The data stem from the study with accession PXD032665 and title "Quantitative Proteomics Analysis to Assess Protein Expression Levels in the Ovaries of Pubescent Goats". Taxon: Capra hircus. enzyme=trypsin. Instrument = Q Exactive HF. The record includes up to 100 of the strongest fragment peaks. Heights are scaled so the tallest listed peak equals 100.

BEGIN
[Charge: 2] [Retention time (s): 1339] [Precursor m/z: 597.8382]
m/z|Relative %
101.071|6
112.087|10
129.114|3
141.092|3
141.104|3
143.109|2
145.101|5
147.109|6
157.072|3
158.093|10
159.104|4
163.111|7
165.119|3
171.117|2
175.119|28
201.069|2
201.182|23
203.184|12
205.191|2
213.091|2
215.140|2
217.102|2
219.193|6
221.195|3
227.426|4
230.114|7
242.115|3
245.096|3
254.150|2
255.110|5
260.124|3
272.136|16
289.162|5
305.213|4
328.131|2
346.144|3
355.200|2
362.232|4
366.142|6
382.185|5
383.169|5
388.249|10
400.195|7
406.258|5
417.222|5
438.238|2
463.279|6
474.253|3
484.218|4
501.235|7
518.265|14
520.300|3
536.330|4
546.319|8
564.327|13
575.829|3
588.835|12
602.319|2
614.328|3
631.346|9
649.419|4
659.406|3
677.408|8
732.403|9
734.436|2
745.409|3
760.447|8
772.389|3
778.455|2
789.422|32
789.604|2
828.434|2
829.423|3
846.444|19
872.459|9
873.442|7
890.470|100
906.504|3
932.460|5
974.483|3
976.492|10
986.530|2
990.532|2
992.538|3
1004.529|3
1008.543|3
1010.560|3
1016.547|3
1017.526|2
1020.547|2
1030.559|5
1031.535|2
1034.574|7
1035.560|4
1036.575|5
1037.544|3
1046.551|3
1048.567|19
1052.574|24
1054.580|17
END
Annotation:
| m/z | ion |
|---|---|
| 175.119 | y1 |
| 289.162 | y2 |
| 417.222 | y3 |
| 518.265 | y4 |
| 631.346 | y5 |
| 732.403 | y6 |
| 789.422 | y7 |
| 406.258 | b1 |
| 463.279 | b2 |
| 564.327 | b3 |
| 677.408 | b4 |
| 778.455 | b5 |
| 906.504 | b6 |
| 1020.547 | b7 |
| 158.093 | y1-NH3 |
| 272.136 | y2-NH3 |
| 400.195 | y3-NH3 |
| 501.235 | y4-NH3 |
| 614.328 | y5-NH3 |
| 772.389 | y7-NH3 |
| 546.319 | b3-H2O |
| 659.406 | b4-H2O |
| 760.447 | b5-H2O |
| 536.330 | a3 |
| 649.419 | a4 |
| 588.835 | prec-H2O 2+ |
| 101.071 | immonium Q |
| 112.087 | immonium R-NH3 |
| 129.114 | immonium R |
| 305.213 | cleaved tag |
Proposed peptides:
  [+304.2054]-TGTLTQNR (99%)
PTMs: an iTRAQ 8-plex tag on the N-terminus | Elemental formula: C42[13C]7H87N16[15N]O17 | Calculated monoisotopic mass: 1193.6671 Da | Mass error: -4.4 ppm | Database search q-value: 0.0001 | Measured neutral mass: 1193.662 Da